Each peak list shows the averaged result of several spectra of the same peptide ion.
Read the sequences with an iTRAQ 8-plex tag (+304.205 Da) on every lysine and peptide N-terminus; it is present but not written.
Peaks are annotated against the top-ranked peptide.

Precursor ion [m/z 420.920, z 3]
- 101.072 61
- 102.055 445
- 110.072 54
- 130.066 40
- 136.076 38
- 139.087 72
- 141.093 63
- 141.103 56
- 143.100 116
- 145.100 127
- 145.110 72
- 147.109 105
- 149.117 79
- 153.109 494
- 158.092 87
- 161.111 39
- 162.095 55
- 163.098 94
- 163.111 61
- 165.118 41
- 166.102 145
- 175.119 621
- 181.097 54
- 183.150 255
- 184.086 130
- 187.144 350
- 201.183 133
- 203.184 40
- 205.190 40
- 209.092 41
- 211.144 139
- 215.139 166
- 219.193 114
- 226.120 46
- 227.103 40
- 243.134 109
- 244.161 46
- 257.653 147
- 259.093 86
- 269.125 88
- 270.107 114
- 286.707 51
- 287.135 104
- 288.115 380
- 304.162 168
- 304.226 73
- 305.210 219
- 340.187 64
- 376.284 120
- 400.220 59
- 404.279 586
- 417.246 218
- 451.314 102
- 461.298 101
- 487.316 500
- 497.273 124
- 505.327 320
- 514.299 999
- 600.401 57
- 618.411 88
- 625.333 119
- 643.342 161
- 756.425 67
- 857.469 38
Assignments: y1 +R (175.119), y2 +E (304.162), y3 +L (417.246), y4 +P (514.299), y4²⁺ (257.653), y5 +E (643.342), y6 +L (756.425), y7 +T (857.469), b1 +V (404.279), b2 +T (505.327), b3 +L (618.411), y1-NH3 (158.092), y2-NH3 (287.135), y3-NH3 (400.220), y4-NH3 (497.273), y5-H2O (625.333), b2-H2O (487.316), b3-H2O (600.401), a1 (376.284), internal PL-CO (183.150), internal TL-CO (187.144), internal EP-H2O (209.092), internal PL (211.144), internal TL (215.139), internal EP (227.103), internal LE (243.134), internal LEP (340.187), immonium E (102.055), cleaved tag (305.210)
Ranking:
- VTLEPLER, probability 0.99
Formula: C49[13C]7H97N14[15N]O17; Intensity explained: 65%; Backbone bonds with an ion: 7 of 7

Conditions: Organism of origin: Escherichia coli. Method used for fragmentation: HCD.